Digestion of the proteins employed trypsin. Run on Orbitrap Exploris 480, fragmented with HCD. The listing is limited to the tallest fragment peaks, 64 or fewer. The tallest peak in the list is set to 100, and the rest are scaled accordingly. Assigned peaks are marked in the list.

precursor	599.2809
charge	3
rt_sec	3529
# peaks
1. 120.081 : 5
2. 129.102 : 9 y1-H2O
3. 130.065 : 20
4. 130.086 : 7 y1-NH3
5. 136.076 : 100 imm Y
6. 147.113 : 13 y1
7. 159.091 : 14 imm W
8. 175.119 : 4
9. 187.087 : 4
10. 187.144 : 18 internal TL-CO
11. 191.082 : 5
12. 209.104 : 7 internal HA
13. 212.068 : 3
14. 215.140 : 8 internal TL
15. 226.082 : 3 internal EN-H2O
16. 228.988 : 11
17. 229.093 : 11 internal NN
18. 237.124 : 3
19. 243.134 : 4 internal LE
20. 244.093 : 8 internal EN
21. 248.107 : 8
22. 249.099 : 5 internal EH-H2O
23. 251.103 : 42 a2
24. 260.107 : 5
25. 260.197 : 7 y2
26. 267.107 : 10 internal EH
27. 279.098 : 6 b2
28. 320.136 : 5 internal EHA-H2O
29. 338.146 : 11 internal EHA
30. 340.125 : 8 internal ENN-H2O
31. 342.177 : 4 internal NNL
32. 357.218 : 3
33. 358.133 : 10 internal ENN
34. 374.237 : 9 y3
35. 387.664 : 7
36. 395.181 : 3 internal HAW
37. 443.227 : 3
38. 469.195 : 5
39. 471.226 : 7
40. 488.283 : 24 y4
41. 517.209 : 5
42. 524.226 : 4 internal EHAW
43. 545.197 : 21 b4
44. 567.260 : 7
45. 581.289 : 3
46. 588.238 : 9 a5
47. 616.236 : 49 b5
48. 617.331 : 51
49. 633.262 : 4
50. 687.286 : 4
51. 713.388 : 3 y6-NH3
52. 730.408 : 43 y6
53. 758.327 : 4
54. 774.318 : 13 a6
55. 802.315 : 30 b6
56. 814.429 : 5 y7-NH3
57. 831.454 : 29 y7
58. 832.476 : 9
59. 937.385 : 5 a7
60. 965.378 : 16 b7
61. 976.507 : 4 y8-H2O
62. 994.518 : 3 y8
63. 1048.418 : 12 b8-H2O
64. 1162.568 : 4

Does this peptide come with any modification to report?
No.

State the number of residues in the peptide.
Length: 14 residues.

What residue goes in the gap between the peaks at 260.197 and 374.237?
Gap of 114.040 observed, consistent with residue mass 114.043 for asparagine (N).

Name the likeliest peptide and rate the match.
DYEHAWYTLENNLK
Match probability: 99%

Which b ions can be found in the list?
b2, b4, b5, b6 and b7.

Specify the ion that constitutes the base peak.
m/z 136.076: imm Y, the immonium ion of tyrosine.